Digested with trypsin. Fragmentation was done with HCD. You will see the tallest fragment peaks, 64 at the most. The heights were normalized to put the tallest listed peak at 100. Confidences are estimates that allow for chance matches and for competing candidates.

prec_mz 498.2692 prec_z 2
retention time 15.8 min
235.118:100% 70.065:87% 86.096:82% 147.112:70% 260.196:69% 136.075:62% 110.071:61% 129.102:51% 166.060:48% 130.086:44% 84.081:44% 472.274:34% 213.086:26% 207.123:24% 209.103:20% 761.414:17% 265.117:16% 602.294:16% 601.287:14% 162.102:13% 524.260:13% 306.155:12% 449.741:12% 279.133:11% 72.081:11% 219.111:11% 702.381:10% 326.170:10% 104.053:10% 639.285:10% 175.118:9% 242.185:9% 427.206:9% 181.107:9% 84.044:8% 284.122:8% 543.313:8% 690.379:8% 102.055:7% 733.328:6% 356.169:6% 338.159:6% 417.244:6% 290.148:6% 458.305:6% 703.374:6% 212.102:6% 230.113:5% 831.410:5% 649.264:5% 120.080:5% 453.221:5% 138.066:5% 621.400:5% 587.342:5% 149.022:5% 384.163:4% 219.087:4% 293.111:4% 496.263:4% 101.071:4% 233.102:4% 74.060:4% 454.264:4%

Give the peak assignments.
m/z 147.112: y1 +K
m/z 260.196: y2 +L
m/z 472.274: y4 +PD
m/z 543.313: y5 +A
m/z 690.379: y6 +F
m/z 761.414: y7 +A
m/z 449.741: y8++ +H
m/z 235.118: b2 +PH
m/z 306.155: b3 +A
m/z 453.221: b4 +F
m/z 524.260: b5 +A
m/z 129.102: y1-H2O
m/z 130.086: y1-NH3
m/z 242.185: y2-H2O
m/z 454.264: y4-H2O
m/z 831.410: b8-H2O
m/z 207.123: a2
m/z 496.263: a5
m/z 181.107: HA-CO internal
m/z 209.103: HA internal
m/z 213.086: PD internal
m/z 219.111: AF internal
m/z 284.122: APD internal
m/z 290.148: AFA internal
m/z 326.170: PDL internal
m/z 356.169: HAF internal
m/z 427.206: HAFA internal
m/z 70.065: Imm-P
m/z 84.081: Imm-K-NH3
m/z 86.096: Imm-L/I
m/z 110.071: Imm-H
m/z 120.080: Imm-F

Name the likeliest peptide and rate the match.
PHAFAPDLK (confident)

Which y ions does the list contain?
y1, y2, y4, y5, y6, y7 and y8.

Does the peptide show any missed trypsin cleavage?
Missed sites: 0.